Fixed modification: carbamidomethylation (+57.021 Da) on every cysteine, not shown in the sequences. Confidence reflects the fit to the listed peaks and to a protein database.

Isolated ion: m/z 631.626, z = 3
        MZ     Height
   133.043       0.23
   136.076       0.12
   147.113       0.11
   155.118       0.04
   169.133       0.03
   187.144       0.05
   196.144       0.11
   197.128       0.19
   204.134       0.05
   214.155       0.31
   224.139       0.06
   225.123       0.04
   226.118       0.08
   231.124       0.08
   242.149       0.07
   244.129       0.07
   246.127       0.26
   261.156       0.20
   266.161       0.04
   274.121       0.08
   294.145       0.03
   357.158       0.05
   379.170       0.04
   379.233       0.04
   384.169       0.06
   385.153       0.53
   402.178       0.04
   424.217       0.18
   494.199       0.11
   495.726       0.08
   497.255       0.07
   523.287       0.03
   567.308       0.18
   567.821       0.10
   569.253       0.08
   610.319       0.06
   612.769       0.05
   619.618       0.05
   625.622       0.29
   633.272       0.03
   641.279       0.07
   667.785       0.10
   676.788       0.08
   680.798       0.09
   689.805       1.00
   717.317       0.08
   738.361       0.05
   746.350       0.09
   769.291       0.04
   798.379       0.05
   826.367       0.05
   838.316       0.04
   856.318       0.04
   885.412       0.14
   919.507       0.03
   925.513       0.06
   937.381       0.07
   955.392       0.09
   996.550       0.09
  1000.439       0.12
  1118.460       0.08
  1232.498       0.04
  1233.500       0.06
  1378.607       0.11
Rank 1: QICIPGSHDSGMSVYNK
Certainty: 99%
Other contenders: n/a
Molecular formula: C79H125N23O27S2 | Calculated mass: 1891.8557 Da | Share of listed intensity explained: 72% | Protein match: Phosphatidylinositol diacylglycerol-lyase (NEZAVI_LOCUS3203, A0A9P0E645) | Organism: Nezara viridula | Residues whose order the peaks leave open: Q1-I2, G11-M12
Fragment ions: y13++ (689.805) | b3-NH3 (385.153) | a2 (214.155) | prec-H2O+++ (625.622) | int. IC-CO (246.127) | Imm-C(cam) (133.043) | y2 (261.156) | y3 (424.217) | y8 (885.412) | y9 (1000.439) | Imm-Y (136.076) | y1 (147.113) | y13 (1378.607) | int. PGSHD (494.199) | y13-H2O++ (680.798) | y14++ (746.350) | b13-H2O++ (676.788) | y10++ (569.253) | b9-H2O++ (495.726) | int. IC (274.121) | b2 (242.149) | y12++ (641.279) | b4-H2O (497.255) | y2-NH3 (244.129) | b2-H2O (224.139) | b3-H2O (384.169) | y5 (610.319) | y7 (798.379) | y11++ (612.769) | y15++ (826.367) | b7-H2O (738.361) | b2-NH3 (225.123) | int. PGSH (379.170) | b3 (402.178) | b12-H2O++ (633.272) | y4 (523.287)

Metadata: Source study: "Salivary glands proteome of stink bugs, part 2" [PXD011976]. Derived from Nezara viridula. The sample: material: salivary glands; sex and stage: mature female; extract: soluble protein extract, trypsin digest. The protein sample was treated with trypsin for digestion. Instrument of acquisition: Q Exactive Plus.